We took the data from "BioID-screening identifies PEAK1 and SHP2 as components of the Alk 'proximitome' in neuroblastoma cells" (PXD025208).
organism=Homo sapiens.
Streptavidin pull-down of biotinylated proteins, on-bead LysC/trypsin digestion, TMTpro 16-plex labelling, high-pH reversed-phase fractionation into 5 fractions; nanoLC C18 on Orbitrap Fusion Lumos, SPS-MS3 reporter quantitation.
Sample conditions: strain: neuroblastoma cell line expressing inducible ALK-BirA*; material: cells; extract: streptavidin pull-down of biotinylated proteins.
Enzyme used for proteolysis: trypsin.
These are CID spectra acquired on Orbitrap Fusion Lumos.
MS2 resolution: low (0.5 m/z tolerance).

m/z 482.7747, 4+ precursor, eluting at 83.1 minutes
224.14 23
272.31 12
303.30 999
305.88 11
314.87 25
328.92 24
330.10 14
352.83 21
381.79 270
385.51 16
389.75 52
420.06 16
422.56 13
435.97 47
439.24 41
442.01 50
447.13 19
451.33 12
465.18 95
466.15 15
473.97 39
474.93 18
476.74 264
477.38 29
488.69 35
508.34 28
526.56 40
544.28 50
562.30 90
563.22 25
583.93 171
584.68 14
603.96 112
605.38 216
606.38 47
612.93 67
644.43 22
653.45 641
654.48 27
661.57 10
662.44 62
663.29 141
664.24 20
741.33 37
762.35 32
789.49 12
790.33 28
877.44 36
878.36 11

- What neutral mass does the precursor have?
  By the relation M = (m/z − 1.00728) × 4, M is 1927.070 Da.

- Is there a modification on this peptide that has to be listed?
  Yes; a TMTpro tag on the N-terminus and a TMTpro tag on K12.

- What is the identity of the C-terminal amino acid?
  K, that is, lysine.

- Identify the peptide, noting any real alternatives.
  [TMTpro]-DWGVDVFTVPGK[TMTpro], confident

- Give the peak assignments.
  508.34 = y2 | 605.38 = y3 | 303.30 = y3(2+) | 352.83 = y4(2+) | 476.74 = y6(2+) | 526.56 = y7(2+) | 583.93 = y8(2+) | 663.29 = b3 | 762.35 = b4 | 381.79 = b4(2+) | 877.44 = b5 | 488.69 = b6(2+) | 562.30 = b7(2+) | 612.93 = b8(2+) | 603.96 = b8-H2O(2+) | 653.45 = b9-H2O(2+) | 664.24 = b3 iso1 | 878.36 = b5 iso1

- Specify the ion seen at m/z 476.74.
  m/z 476.74 is y6(2+): the last 6 residues (FTVPGK), charge 2+.

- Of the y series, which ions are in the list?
  y2, y3, y4, y6, y7 and y8.

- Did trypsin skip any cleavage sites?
  None present.

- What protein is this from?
  Bifunctional ligase/repressor BirA (birA, P06709, Escherichia coli), residues 45 to 56.